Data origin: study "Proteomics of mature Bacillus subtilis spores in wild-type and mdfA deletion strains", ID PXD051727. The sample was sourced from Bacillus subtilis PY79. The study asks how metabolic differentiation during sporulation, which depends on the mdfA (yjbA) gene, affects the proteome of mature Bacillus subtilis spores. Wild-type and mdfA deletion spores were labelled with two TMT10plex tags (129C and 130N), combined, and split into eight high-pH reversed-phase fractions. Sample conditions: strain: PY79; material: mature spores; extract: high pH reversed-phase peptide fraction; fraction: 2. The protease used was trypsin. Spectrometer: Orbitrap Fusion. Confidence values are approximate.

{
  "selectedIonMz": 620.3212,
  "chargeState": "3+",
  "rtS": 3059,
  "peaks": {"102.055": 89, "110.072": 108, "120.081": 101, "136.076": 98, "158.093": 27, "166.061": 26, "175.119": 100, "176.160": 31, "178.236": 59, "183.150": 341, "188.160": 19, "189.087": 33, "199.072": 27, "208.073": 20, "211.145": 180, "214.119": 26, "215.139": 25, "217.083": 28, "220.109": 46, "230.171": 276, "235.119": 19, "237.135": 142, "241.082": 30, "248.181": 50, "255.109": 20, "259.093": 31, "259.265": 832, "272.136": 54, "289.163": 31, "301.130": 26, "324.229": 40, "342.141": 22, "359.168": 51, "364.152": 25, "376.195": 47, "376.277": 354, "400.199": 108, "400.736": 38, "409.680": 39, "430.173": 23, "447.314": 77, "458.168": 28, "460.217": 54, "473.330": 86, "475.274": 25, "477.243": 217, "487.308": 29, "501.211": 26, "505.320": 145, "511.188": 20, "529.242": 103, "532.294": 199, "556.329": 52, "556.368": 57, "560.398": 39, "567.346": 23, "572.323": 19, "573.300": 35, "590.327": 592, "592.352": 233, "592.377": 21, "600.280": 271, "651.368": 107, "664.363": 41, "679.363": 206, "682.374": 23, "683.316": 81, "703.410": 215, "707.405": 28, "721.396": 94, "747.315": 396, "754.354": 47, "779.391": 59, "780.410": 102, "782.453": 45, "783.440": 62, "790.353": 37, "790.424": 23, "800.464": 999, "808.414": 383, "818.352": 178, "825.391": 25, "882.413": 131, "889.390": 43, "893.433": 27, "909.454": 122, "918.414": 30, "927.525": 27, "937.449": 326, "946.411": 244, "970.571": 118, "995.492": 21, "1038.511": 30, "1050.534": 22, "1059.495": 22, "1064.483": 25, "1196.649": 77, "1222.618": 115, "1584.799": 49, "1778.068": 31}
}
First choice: VHYEAM(ox)AAGLPIITSNR 99%
PTMs: oxidation on M6; Precursor error: +0.6 ppm; Explained intensity: 53%; Cleavages seen: 15 of 16; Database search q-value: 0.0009; From protein: Spore coat protein SA (cotSA, P46915); Position in protein: 290-306; Neutral mass: 1857.942 Da; Order not shown by the fragments: V1-H2
Peak identities:
y1: 175.119
y2: 289.163
y3: 376.195
y4: 477.243
y5: 590.327
y6: 703.410
y7: 800.464
y7(2+): 400.736
y9: 970.571
b2: 237.135
b3: 400.199
b4: 529.242
b5: 600.280
b6: 747.315
b7: 818.352
b7(2+): 409.680
b8: 889.390
b9: 946.411
b10: 1059.495
y1-NH3: 158.093
y2-NH3: 272.136
y3-NH3: 359.168
y4-NH3: 460.217
y5-NH3: 573.300
y7-H2O: 782.453
y7-NH3: 783.440
b6-CH4SO: 683.316
b7-CH4SO: 754.354
b8-CH4SO: 825.391
b9-CH4SO: 882.413
b10-CH4SO: 995.492
a7: 790.353
a9: 918.414
internal LP-CO: 183.150
internal TS: 189.087
internal LP: 211.145
internal IT: 215.139
internal HY: 301.130
internal LPI: 324.229
internal YEA: 364.152
internal HYE: 430.173
internal HYEA: 501.211
internal YEAM(ox): 511.188
immonium E: 102.055
immonium H: 110.072
immonium Y: 136.076